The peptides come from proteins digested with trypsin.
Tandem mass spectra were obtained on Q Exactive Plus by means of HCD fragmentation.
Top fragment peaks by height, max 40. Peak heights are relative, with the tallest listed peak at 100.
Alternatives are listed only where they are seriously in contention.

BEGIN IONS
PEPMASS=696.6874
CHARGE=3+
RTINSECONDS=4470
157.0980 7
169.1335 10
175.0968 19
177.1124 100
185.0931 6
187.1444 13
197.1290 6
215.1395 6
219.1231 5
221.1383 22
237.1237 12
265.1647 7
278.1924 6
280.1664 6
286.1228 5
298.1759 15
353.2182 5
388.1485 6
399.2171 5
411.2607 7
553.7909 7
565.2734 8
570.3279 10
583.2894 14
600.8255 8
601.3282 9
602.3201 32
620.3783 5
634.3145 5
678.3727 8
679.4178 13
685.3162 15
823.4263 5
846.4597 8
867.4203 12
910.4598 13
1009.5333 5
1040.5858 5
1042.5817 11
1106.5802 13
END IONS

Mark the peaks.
{"823.43": "y(6)", "910.46": "y(7) +S", "1009.53": "y(8) +V", "1106.58": "y(9) +P", "553.79": "y(9)++", "602.32": "y(10)++ +P", "185.09": "b(2) +SP", "298.18": "b(3) +I", "685.32": "b(7)", "846.46": "y(7)-CH4SO", "1042.58": "y(9)-CH4SO", "280.17": "b(3)-H2O", "867.42": "b(9)-H2O", "157.10": "a(2)", "388.15": "int. TGND"}

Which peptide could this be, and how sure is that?
SPITGNDLSPPVSFNLM(ox)FK(+8) (prob. 99%)

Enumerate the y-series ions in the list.
y6, y7, y8, y9 and y10.

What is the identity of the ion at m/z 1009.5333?
The ion y(8) accounts for m/z 1009.5333: the last 8 residues (VSFNLMFK), charge 1+.

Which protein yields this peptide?
Glycine--tRNA ligase (GARS1, P41250), residues 265 to 283.